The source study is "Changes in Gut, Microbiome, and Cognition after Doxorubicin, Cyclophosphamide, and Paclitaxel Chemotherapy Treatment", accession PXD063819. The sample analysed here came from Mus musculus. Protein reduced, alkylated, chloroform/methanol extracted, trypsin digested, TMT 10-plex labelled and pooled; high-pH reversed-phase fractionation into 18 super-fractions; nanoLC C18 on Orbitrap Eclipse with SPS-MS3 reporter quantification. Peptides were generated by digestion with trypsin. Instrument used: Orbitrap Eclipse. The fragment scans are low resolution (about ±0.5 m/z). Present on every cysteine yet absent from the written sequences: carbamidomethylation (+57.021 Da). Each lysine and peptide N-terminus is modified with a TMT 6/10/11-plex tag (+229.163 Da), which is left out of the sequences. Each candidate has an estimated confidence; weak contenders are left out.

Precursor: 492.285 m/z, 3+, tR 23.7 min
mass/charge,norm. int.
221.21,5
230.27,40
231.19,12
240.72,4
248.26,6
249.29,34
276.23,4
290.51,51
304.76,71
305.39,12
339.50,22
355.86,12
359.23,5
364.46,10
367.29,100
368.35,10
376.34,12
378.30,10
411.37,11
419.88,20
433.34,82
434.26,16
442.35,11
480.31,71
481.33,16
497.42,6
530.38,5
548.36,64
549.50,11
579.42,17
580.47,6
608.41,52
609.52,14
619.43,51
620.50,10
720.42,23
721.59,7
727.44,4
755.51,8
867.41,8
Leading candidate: HIQFTADGK
Assignment confidence: 99%
PTMs: only the fixed ones
Elemental formula: C61[13C]8H109N15[15N]2O18
Calculated monoisotopic mass: 1473.8346 Da
Share of listed intensity explained: 70%
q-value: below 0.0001
From protein: Apoptotic protease-activating factor 1 (Apaf1, O88879)
Location: 1008-1016
Observed mass: 1473.833 Da
Residues the ladder does not order: none
Explained peaks: y1 = 376.34 | y2 = 433.34 | y3 = 548.36 | y4 = 619.43 | y5 = 720.42 | y6 = 867.41 | b1 = 367.29 | b2 = 480.31 | b2^2 = 240.72 | b3 = 608.41 | b3^2 = 304.76 | b4 = 755.51 | b4^2 = 378.30 | y1-NH3 = 359.23 | y3-H2O = 530.38 | b5-H2O^2 = 419.88 | b1 M+1 = 368.35 | b2 M+1 = 481.33 | y3 M+1 = 549.50 | b3 M+1 = 609.52 | y4 M+1 = 620.50 | y5 M+1 = 721.59